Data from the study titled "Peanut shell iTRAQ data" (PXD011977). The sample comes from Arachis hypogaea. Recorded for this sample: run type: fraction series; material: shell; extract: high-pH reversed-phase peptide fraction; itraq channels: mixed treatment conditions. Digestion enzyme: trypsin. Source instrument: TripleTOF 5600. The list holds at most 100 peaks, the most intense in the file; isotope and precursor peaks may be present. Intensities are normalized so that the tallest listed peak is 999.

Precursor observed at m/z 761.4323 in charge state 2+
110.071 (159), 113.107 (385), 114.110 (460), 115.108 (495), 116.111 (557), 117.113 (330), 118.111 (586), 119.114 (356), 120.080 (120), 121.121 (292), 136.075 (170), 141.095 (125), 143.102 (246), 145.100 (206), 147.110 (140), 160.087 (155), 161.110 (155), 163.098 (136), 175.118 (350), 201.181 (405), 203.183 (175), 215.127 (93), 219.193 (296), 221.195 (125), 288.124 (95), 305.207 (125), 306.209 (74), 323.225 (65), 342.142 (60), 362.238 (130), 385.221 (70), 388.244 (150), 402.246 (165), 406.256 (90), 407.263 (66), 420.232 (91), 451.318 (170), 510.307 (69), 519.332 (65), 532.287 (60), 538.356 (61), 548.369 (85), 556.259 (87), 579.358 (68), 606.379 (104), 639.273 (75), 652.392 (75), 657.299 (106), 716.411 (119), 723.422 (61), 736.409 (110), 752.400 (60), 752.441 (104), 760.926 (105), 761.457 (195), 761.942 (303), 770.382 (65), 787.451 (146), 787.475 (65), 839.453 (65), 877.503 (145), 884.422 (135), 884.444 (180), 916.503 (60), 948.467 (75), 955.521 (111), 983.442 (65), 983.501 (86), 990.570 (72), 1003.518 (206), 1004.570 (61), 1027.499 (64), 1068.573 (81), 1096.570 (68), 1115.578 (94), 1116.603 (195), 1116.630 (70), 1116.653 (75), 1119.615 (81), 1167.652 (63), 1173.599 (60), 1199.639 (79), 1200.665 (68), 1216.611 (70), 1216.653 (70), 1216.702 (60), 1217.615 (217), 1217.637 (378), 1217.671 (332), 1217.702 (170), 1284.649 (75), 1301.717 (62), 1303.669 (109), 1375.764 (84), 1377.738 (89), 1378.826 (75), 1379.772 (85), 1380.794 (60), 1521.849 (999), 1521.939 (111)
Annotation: {"175.12": "y1", "402.25": "y3", "1115.58": "y10", "406.26": "b1", "519.33": "b2", "606.38": "b3", "877.50": "b6", "990.57": "b7", "1119.62": "b8", "385.22": "y3-NH3", "1216.65": "b9-NH3", "760.93": "precursor 2+", "113.11": "reporter ion", "114.11": "reporter ion", "115.11": "reporter ion", "116.11": "reporter ion", "117.11": "reporter ion", "118.11": "reporter ion", "119.11": "reporter ion", "121.12": "reporter ion"}
Possible identities:
* (+304.21)-TLSEAALENLR at M+1: 0.40
* (+304.21)-TISEAIAAATGGR: 0.35
Observed mass: 1520.850 Da (M+1 peak)